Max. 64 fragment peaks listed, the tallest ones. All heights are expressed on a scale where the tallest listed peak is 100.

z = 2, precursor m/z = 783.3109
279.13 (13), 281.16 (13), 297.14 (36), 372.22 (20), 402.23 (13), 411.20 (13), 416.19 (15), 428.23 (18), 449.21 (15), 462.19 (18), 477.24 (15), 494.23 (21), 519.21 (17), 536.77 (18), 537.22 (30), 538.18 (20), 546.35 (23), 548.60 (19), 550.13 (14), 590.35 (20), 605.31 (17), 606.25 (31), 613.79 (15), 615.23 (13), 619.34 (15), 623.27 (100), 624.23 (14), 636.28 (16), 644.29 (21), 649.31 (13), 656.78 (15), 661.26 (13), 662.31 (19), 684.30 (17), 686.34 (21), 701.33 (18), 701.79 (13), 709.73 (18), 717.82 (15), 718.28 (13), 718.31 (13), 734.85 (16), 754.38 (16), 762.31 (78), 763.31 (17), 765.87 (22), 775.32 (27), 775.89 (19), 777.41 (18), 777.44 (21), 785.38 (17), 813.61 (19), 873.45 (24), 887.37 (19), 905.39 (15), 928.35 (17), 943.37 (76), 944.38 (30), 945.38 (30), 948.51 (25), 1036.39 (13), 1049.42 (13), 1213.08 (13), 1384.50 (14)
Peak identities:
623.27	b(5)
943.37	y(9)
297.14	y(2)
606.25	b(5)-NH3
945.38	b(9)-NH3
494.23	b(4)
887.37	b(8)-H2O
605.31	b(5)-H2O
477.24	b(4)-NH3
905.39	b(8)
1384.50	b(13)
624.23	b(5) isotope
661.26	y(6)
1049.42	b(10)
718.28	y(7)
279.13	y(2)-H2O
Interpretation: QMAYEPQGGSGYDY (confidence 99%)
Calculated monoisotopic mass: 1564.6140 Da | Mass error: -4.3 ppm | Explained intensity: 32% | Backbone bonds with an ion: 7 of 13 | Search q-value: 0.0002 | From protein: Heterogeneous nuclear ribonucleoprotein K (HNRNPK, P61978) | Position in protein: 358-371 | Taxon: Homo sapiens | Neutral mass: 1564.607 Da

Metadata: The sample comes from Homo sapiens. Sample details: material: neural retina; clinical group: healthy (no visual impairment). Proteolysis was carried out with chymotrypsin. Acquisition instrument: timsTOF Pro 2. Fragments were measured at unit resolution, so match them within 0.5 m/z.